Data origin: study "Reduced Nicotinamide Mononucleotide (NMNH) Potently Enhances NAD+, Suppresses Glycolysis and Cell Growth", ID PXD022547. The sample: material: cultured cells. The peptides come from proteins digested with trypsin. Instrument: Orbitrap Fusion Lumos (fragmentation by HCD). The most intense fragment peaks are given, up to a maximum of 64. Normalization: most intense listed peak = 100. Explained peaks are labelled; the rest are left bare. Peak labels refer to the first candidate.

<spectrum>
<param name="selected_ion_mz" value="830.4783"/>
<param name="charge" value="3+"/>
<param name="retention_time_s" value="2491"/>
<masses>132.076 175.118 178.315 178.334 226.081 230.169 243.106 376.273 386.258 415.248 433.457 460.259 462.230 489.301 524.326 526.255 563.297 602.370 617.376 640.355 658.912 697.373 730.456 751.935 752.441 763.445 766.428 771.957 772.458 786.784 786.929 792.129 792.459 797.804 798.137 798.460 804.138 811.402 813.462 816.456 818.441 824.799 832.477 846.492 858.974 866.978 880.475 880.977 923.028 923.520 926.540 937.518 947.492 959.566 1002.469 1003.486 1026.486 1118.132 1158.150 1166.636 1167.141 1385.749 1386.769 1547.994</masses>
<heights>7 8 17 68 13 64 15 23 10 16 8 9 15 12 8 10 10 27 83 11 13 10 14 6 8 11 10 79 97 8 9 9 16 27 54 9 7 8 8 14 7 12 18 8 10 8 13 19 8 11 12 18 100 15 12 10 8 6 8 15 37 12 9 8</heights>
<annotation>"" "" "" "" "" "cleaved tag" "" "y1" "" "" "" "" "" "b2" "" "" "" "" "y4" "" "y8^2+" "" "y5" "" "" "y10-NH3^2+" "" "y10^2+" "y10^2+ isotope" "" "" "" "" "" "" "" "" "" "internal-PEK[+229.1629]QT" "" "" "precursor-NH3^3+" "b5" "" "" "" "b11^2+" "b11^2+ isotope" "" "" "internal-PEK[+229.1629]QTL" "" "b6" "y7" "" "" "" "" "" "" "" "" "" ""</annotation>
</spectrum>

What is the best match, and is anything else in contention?
MK[+229.1629]LTEDPEK[+229.1629]QTLPGSK[+229.1629] (confidence 0.99)

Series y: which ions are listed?
y1, y4, y5, y7, y8 and y10.

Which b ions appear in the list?
b2, b5, b6 and b11.

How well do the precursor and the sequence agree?
The calculated value is m/z 830.4799, and the resulting error is -2.0 ppm.

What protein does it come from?
Nicotinate phosphoribosyltransferase (NAPRT, Q6XQN6), residues 406 to 421.